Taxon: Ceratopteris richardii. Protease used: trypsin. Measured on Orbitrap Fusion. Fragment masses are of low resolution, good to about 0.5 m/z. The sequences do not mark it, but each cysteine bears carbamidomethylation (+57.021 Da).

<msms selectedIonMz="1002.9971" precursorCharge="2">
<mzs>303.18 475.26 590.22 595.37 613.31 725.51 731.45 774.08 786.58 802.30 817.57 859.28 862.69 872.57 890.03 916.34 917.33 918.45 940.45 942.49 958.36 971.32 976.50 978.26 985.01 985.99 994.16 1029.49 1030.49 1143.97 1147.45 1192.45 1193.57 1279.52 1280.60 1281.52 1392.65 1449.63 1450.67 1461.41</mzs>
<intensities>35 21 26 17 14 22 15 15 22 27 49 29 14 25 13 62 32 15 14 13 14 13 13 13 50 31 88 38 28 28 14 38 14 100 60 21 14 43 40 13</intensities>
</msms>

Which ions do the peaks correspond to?
303.18 y2 +KR
475.26 y4 +GD
590.22 y5 +D
802.30 y7 +PD
859.28 y8 +G
916.34 y9 +G
1029.49 y10 +L
1192.45 y11 +Y
1279.52 y12 +S
1392.65 y13 +I
1449.63 y14 +G
725.51 y14^2
817.57 y16^2 +LA
613.31 b6
976.50 b9 +ISY
595.37 b6-H2O
958.36 b9-H2O
994.16 prec-H2O^2
917.33 y9+i
1030.49 y10+i
1193.57 y11+i
1280.60 y12+i
1450.67 y14+i

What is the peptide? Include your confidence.
ELELAGISYLGGPDDGDKR (prob. 99%)

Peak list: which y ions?
y2, y4, y5, y7, y8, y9, y10, y11, y12, y13, y14 and y16.

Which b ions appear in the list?
b6 and b9.